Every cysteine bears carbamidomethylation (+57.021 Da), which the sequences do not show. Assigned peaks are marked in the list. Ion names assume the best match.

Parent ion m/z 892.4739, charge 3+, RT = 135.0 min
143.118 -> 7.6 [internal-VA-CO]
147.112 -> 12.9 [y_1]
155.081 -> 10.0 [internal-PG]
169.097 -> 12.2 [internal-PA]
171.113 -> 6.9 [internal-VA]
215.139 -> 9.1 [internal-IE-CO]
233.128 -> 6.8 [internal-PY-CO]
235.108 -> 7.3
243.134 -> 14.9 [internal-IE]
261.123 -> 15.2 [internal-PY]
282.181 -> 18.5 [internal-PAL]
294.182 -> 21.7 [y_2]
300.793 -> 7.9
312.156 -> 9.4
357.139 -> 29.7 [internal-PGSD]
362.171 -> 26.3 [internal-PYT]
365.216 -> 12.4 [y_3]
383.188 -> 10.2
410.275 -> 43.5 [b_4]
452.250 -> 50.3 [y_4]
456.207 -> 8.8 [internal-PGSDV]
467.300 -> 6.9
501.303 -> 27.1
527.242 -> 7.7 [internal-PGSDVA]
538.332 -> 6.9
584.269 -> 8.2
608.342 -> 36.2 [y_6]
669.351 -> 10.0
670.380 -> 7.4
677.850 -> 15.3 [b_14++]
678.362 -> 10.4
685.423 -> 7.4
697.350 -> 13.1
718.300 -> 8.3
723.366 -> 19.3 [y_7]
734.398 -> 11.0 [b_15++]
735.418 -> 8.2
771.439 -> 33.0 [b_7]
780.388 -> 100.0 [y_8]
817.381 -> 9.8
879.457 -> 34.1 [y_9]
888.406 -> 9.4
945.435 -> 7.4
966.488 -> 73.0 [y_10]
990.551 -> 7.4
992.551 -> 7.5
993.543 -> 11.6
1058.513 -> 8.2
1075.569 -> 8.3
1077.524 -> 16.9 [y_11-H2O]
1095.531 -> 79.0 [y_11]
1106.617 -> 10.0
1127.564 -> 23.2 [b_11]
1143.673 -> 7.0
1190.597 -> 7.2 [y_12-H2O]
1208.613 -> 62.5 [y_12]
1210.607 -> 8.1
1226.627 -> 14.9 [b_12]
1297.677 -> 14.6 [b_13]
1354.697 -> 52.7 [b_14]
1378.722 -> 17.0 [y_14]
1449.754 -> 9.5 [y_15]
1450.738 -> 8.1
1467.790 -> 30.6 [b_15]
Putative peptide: KPALPYTPGSDVAGIIESVGDGVSAFK, probability 99%
Molecular formula: C121H191N29O39 | Precursor mass error: +5.4 ppm | Cleavages seen: 17 of 26 | Protein's organism: Rattus norvegicus | Neutral mass: 2674.400 Da | Order not shown by the fragments: K1-L4, P5-T7, P8-D11, G22-V23

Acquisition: The sample analysed here came from Rattus norvegicus. Recorded for this sample: strain: Sprague-Dawley; material: liver; treatment: disulfiram; dose: 100 mg/kg body weight; medium: standard diet; time: 12 weeks. The proteins underwent trypsin digestion. Recorded with HCD fragmentation (instrument: Q Exactive).